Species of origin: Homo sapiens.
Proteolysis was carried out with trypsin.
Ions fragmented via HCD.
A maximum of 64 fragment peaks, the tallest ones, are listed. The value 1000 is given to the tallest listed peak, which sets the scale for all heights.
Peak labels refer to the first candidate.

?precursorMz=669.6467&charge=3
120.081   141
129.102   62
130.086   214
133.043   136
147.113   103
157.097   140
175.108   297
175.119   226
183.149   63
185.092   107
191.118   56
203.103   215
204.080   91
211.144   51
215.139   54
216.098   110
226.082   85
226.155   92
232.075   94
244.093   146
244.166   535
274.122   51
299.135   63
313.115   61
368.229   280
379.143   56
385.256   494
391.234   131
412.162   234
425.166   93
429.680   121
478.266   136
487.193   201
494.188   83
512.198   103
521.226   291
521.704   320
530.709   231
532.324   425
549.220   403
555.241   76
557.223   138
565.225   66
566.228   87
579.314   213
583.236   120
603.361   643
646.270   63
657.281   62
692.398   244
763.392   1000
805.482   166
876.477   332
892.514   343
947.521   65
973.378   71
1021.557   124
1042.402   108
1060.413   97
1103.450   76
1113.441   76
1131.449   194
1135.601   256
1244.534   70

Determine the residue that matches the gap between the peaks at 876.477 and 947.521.
Measured gap 71.044 versus residue mass 71.037: a match to alanine (A).

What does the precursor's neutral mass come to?
Take the m/z, subtract 1.00728, multiply what remains by 3, and you get 2005.918 Da.

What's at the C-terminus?
Arginine (R)

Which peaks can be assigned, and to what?
175.119 = y1; 385.256 = y3; 532.324 = y4; 603.361 = y5; 763.392 = y6; 876.477 = y7; 947.521 = y8; 412.162 = b3; 549.220 = b4; 646.270 = b5; 429.680 = b7(2+); 973.378 = b8; 487.193 = b8(2+); 1060.413 = b9; 530.709 = b9(2+); 1131.449 = b10; 566.228 = b10(2+); 1244.534 = b11; 368.229 = y3-NH3; 1042.402 = b9-H2O; 521.704 = b9-H2O(2+); 1113.441 = b10-H2O; 557.223 = b10-H2O(2+); 521.226 = a4; 1103.450 = a10; 183.149 = internal PI-CO; 204.080 = internal C(+57.02)A-CO; 211.144 = internal PI; 232.075 = internal C(+57.02)A; 274.122 = internal LC(+57.02); 379.143 = internal C(+57.02)AF; 425.166 = internal PPDD; 512.198 = internal PPDDS; 583.236 = internal PPDDSA; 120.081 = F immonium; 133.043 = C(cam) immonium

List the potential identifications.
(-17.03)-QYHHPPDDSALC(+57.02)AFPIR 99%

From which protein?
Plexin-A2 (PLXNA2, O75051), residues 345 to 361.

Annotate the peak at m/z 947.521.
m/z 947.521 is assigned as y8, that is, the last 8 residues (ALCAFPIR), charge 1+.